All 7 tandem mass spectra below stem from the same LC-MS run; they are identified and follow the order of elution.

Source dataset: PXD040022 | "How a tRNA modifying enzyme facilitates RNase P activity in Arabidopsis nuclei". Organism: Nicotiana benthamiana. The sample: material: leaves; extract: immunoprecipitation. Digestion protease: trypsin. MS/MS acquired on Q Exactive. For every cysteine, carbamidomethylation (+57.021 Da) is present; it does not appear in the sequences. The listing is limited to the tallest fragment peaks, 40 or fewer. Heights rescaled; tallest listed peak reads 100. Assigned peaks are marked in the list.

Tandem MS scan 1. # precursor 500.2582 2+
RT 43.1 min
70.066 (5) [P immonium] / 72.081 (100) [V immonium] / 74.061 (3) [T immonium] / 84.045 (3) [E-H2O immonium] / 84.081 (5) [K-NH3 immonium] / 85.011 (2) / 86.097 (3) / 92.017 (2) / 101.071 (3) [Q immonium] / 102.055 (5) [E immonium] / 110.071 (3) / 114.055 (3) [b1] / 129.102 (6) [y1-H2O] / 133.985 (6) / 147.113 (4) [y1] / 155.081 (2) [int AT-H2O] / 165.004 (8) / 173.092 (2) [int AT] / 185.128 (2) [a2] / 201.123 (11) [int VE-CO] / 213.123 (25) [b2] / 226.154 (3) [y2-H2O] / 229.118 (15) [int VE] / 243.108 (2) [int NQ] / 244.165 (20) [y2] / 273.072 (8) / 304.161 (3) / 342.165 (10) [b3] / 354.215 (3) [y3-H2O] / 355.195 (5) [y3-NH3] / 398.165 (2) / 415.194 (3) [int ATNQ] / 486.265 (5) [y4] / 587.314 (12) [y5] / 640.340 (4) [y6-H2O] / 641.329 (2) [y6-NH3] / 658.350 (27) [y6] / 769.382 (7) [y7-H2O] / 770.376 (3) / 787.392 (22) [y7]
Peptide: [+42.0106]-AVEATNQPK (99%)
Modifications: acetylation on the N-terminus
Order not shown by the fragments: N6-Q7

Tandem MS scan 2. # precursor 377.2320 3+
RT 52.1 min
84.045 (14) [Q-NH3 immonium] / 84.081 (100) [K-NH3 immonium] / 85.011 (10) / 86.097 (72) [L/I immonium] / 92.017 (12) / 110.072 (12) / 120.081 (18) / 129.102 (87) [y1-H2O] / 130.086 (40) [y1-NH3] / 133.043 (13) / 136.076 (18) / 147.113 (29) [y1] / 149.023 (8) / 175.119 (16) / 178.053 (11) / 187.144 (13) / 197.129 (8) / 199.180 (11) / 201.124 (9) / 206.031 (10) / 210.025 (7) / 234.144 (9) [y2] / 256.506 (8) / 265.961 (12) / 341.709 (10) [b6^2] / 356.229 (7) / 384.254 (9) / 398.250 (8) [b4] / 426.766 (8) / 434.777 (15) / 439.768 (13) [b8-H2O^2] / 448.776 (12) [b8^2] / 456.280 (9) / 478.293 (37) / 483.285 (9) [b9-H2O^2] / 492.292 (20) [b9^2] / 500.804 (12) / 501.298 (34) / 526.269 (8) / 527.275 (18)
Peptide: LRAGRQITSK (90%)
Modifications: none
Order not shown by the fragments: L1-G4, R5-Q6, I7-T8

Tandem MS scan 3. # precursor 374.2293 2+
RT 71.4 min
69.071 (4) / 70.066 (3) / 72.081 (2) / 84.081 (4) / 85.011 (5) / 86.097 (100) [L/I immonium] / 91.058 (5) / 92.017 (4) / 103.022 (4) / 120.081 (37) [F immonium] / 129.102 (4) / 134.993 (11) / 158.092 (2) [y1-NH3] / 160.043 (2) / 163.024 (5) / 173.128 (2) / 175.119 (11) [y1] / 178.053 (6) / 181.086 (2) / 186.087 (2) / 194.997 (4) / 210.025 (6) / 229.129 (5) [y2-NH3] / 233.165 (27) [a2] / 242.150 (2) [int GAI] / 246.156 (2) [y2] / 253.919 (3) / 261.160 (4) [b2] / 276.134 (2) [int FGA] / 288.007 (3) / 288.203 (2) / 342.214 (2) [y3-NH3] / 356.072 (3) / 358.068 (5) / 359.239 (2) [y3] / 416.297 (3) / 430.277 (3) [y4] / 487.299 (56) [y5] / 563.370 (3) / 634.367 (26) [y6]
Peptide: IFGAIAR (99%)
Modifications: none
Order not shown by the fragments: none

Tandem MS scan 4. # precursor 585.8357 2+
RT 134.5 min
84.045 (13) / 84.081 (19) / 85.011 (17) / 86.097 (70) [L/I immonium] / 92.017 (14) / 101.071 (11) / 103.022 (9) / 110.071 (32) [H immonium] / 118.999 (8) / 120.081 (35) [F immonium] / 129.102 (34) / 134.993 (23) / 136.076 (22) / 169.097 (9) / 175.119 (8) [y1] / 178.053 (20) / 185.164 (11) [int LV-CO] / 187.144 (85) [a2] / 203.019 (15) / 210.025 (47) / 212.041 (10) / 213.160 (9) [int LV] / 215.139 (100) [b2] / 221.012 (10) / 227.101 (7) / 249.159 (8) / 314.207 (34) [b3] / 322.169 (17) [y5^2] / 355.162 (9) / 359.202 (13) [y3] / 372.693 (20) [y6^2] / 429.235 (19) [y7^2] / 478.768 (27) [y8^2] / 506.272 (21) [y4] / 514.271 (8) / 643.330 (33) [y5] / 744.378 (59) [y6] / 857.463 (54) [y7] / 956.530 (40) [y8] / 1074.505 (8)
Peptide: TLVLTHFSPR (99%)
Modifications: none
Order not shown by the fragments: T1-L2, S8-P9

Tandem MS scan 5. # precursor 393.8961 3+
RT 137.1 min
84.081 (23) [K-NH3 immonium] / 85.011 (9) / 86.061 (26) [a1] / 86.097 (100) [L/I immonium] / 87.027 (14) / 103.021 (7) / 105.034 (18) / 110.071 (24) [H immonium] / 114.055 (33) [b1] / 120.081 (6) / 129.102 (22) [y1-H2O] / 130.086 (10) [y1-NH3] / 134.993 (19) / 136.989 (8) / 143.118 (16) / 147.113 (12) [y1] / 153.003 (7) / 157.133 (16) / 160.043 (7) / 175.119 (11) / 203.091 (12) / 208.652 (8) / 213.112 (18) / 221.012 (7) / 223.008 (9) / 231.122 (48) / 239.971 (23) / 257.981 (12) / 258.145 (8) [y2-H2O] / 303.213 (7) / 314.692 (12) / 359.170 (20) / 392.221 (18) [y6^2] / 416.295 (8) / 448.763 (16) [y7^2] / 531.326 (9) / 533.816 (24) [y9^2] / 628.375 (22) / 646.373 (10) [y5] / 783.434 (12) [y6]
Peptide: [+42.0106]-AGIIHKIEEK (99%)
Modifications: acetylation on the N-terminus
Order not shown by the fragments: G2-I3, K6-E9

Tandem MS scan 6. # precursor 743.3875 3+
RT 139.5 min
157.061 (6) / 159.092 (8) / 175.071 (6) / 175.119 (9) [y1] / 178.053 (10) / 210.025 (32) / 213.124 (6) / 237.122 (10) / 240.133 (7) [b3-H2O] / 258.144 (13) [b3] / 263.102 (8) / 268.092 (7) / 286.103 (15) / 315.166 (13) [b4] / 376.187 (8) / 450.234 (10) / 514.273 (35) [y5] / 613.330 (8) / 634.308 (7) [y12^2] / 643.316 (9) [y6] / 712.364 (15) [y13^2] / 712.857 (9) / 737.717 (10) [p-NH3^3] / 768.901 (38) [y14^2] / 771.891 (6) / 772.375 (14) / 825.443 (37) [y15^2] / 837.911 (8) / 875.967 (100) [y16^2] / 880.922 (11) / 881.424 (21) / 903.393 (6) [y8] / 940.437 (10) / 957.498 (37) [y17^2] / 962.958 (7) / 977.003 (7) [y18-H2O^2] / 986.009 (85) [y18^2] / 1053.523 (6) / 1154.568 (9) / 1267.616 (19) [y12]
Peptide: SGLGYTIIRPGPLMEEPGGQR (99%)
Modifications: none
Order not shown by the fragments: S1-L3, P10-L13, M14-E15, P17-Q20

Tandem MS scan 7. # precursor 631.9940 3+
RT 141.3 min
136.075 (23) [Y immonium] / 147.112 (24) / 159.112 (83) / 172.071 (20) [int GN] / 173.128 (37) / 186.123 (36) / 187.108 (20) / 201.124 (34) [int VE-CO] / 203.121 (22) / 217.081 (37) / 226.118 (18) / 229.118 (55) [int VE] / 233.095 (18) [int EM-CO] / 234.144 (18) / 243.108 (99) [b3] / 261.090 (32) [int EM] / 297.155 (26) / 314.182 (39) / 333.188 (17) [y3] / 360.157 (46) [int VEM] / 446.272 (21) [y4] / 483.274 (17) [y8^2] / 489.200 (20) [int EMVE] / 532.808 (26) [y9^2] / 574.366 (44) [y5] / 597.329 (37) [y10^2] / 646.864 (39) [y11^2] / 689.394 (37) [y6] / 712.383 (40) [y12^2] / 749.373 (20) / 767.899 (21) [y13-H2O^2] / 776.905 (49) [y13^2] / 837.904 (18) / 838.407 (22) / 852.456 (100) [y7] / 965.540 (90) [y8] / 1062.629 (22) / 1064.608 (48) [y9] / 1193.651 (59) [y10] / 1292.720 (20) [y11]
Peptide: AGNVEMVEVIYDKLTGR (99%)
Modifications: none
Order not shown by the fragments: A1-N3, T15-R17